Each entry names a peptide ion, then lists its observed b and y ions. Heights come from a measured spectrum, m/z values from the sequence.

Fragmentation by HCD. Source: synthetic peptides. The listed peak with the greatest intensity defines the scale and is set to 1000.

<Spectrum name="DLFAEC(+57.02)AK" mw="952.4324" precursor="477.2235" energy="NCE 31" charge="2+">
<mz>147.113 218.150 229.118 363.168 376.187 378.181 507.223 578.260 725.329</mz>
<intensity>50 90 330 70 40 310 330 790 1000</intensity>
<ion>"y1" "y2" "b2" "y6(2+)" "b3" "y3" "y4" "y5" "y6"</ion>
</Spectrum>

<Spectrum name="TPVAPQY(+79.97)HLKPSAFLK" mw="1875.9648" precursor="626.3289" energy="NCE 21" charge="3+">
<mz>147.113 199.108 260.197 298.176 369.213 544.252 608.300 662.387 754.887 790.405 809.395 839.939 865.937 888.466</mz>
<intensity>30 120 10 230 270 40 110 90 1000 670 20 430 60 10</intensity>
<ion>"y1" "b2" "y2" "b3" "b4" "b9(2+)" "b10(2+)" "y6" "y12(2+)" "y13(2+)" "b14(2+)" "y14(2+)" "b15(2+)" "y15(2+)"</ion>
</Spectrum>

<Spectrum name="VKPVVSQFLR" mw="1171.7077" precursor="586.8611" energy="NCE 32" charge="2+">
<mz>175.119 228.171 435.271 473.279 537.327 563.330 650.362 749.430 848.499 945.552</mz>
<intensity>30 120 20 420 80 30 170 360 110 1000</intensity>
<ion>"y1" "b2" "y3" "y8(2+)" "y9(2+)" "y4" "y5" "y6" "y7" "y8"</ion>
</Spectrum>

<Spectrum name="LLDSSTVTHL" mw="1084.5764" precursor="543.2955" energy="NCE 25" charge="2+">
<mz>132.102 227.175 269.161 329.182 342.202 370.208 429.234 430.211 469.277 477.748 486.753 516.266 570.325 657.357 744.389 859.416 954.489 972.500</mz>
<intensity>50 320 40 10 100 40 40 10 30 80 60 20 60 100 160 1000 40 120</intensity>
<ion>"y1" "b2" "y2" "y6(2+)" "b3" "y3" "b4" "y8(2+)" "y4" "b9(2+)" "y9(2+)" "b5" "y5" "y6" "y7" "y8" "b9" "y9"</ion>
</Spectrum>

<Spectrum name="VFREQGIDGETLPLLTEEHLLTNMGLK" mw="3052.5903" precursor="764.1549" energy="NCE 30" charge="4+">
<mz>147.113 247.144 260.197 317.218 403.245 448.259 473.243 532.288 562.302 566.275 570.315 616.799 660.346 663.349 693.358 717.368 749.900 776.433 806.442 830.452 841.444 854.969 889.518 911.511 945.479 962.035 1002.500 1026.576 1055.067 1131.543 1155.619 1232.591 1284.662 1345.675 1385.709</mz>
<intensity>83 21 10 52 10 10 52 21 21 21 177 52 73 104 135 115 188 94 83 146 21 1000 62 62 135 83 52 73 21 94 52 83 62 83 62</intensity>
<ion>"y1" "b2" "y2" "y3" "b3" "y4" "b8(2+)" "b4" "y5" "b10(2+)" "y15(3+)" "b11(2+)" "b5" "y6" "y12(2+)" "b6" "y13(2+)" "y7" "y14(2+)" "b7" "y23(3+)" "y15(2+)" "y8" "y16(2+)" "b8" "y17(2+)" "b9" "y9" "y19(2+)" "b10" "y10" "b11" "y11" "b12" "y12"</ion>
</Spectrum>